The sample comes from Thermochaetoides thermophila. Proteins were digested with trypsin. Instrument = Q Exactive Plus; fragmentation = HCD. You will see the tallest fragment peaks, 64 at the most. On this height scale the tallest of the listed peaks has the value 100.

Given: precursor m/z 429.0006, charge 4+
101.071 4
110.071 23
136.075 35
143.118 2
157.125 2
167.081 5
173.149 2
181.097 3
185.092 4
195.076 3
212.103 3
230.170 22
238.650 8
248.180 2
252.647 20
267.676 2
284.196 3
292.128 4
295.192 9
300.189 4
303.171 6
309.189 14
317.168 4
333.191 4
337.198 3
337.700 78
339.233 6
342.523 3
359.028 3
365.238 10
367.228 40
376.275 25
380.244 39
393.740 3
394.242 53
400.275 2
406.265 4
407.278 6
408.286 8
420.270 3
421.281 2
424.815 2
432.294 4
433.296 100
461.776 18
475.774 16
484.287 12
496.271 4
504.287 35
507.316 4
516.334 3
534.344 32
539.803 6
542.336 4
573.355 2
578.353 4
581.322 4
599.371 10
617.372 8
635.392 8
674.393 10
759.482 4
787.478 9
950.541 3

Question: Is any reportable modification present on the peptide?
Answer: Yes, it is modified: a TMT 6/10/11-plex tag on the N-terminus and a TMT 6/10/11-plex tag on K11.

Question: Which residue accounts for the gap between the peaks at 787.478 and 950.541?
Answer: With a residue mass of 163.063, tyrosine (Y) matches the gap of 163.063.

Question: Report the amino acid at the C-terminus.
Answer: The residue is lysine (K).

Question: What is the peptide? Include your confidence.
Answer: [+229.1629]-HHLGLYQTTGK[+229.1629]
P(correct): 99%

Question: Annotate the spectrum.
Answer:
433.30 → y2
337.70 → b4++
394.24 → b5++
367.23 → b1
136.08 → Imm-Y
504.29 → b2
534.34 → y3
376.28 → y1
110.07 → Imm-H
230.17 → whole tag
252.65 → b2++
475.77 → b6++
309.19 → b3++
674.39 → b4
787.48 → b5
617.37 → b3
635.39 → y4
339.23 → a1
539.80 → b7++
581.32 → b8-H2O++
101.07 → Imm-Q
759.48 → a5
292.13 → internal-YQ
516.33 → y3-H2O
284.20 → internal-LGL
950.54 → b6
267.68 → y3++